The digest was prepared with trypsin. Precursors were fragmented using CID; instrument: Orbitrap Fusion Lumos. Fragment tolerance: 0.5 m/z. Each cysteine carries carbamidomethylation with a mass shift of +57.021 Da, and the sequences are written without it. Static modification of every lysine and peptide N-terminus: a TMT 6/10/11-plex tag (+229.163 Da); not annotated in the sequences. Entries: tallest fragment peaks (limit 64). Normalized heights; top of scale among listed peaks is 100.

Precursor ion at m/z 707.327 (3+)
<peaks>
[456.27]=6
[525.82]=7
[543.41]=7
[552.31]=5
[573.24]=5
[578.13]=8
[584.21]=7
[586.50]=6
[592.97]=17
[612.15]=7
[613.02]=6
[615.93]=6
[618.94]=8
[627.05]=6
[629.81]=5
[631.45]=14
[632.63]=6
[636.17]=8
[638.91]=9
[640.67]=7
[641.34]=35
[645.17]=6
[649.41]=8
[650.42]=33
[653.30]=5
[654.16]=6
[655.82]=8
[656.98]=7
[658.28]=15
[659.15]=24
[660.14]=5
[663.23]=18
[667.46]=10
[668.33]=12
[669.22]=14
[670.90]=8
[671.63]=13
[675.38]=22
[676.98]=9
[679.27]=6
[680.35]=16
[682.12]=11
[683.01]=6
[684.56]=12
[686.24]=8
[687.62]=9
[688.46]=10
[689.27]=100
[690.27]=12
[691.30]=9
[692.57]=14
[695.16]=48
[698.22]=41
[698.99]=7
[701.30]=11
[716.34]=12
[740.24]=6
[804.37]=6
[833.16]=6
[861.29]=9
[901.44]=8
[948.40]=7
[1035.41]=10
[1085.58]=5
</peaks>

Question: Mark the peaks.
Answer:
698.22,y14^2
641.34,y6
659.15,b12^2
669.22,y13^2
701.30,parent-18^3
1035.41,y10
861.29,y8
901.44,b16^2
948.40,y9
584.21,y5
543.41,b9^2
456.27,y4
804.37,y7
552.31,b3
1085.58,b9

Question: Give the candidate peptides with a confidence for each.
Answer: GQHSSGSSQSSGYGQHGSR, 99%

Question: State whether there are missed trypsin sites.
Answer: No site was missed.

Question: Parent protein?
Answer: Filaggrin-2 (FLG2, Q5D862, Homo sapiens), residues 619 to 637.

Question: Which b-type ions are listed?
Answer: b3, b9, b12 and b16.